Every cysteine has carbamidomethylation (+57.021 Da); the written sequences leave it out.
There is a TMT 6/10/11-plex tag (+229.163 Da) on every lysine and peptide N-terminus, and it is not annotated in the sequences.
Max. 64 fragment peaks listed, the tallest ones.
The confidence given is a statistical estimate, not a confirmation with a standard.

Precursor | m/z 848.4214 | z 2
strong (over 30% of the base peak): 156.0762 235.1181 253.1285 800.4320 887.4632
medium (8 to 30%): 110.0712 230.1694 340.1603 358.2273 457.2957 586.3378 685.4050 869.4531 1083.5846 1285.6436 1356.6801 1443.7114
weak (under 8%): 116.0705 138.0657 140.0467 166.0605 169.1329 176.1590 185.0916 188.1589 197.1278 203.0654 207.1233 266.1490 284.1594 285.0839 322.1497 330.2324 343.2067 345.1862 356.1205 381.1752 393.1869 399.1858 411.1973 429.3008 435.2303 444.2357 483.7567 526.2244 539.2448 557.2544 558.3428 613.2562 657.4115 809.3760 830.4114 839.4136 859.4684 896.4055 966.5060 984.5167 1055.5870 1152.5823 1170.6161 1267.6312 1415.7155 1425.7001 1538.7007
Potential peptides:
1. QVEVDSPVSDASPH	confident, 99%
Modifications: only the fixed ones
Calculated monoisotopic mass: 1694.8314 Da
Error: -1.9 ppm
Matched intensity: 92%
Backbone bonds with an ion: 13 of 13
Observed mass: 1694.828 Da
Specificity: one end was not made by the enzyme
Order not shown by the fragments: none
Peak annotations:
ion	m/z
immonium H	110.0712
y1-H2O	138.0657
y1	156.0762
PV-CO internal	169.1329
SP internal	185.0916
PV internal	197.1278
DS internal	203.0654
cleaved tag	230.1694
y2-H2O	235.1181
y2	253.1285
SPV-H2O internal	266.1490
SPV internal	284.1594
y3-H2O	322.1497
a1	330.2324
y3	340.1603
b1	358.2273
y4-H2O	393.1869
VDSP internal	399.1858
y4	411.1973
a2	429.3008
b2	457.2957
y5	526.2244
PVSDAS internal	557.2544
a3	558.3428
b3	586.3378
y6	613.2562
a4	657.4115
b4	685.4050
b5	800.4320
y8	809.3760
p-H2O^2	839.4136
a6	859.4684
b6-H2O	869.4531
b6	887.4632
y9	896.4055
b7-H2O	966.5060
b7	984.5167
a8	1055.5870
b8	1083.5846
b9	1170.6161
b10-H2O	1267.6312
b10	1285.6436
b11	1356.6801
a12	1415.7155
b12-H2O	1425.7001
b12	1443.7114

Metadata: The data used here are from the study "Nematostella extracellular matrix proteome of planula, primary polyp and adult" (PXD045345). Sampled organism(s): Nematostella vectensis. Experimental condition: material: decellularized mesoglea (extracellular matrix). Enzymatic digestion was performed using trypsin. Run on Q Exactive.